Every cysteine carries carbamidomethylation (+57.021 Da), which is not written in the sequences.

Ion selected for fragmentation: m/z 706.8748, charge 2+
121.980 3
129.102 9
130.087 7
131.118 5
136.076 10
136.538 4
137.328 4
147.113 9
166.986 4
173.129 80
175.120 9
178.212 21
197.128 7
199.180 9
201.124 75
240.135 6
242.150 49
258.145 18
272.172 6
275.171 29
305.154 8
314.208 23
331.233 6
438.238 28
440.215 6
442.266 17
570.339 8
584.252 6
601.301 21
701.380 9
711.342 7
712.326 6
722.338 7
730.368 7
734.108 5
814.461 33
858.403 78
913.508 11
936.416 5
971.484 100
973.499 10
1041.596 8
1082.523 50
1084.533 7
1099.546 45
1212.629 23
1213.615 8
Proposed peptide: SLLQIEQYYQK
Probability: 99%
Elemental formula: C65H101N15O20 | Share of listed intensity explained: 75% | Bonds covered: 8 of 10 | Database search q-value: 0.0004 | Precursor neutral mass: 1411.735 Da | Order not fixed by the main ion series: S1-L2, E6-Q7
Fragment ions: 129.10: y1-H2O, 130.09: y1-NH3, 136.08: Imm-Y, 147.11: y1, 173.13: a2, 201.12: b2, 242.15: internal-LQ, 258.15: y2-NH3, 275.17: y2, 314.21: b3, 438.24: y3, 442.27: b4, 601.30: y4, 712.33: y5-NH3, 858.40: y6, 971.48: y7, 1082.52: y8-NH3, 1099.55: y8, 1212.63: y9

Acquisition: The study covers Spodoptera frugiperda and Trichoplusia ni. Conditions of this sample: strain: High Five; material: cells; extract: tryptic peptides, high pH reversed-phase prefractionated; method: MaxQuant Andromeda peak list, HCD FTMS. The sample was digested using trypsin. Peaks come from MaxQuant's processed lists, in which most multiply charged fragments are given as 1+.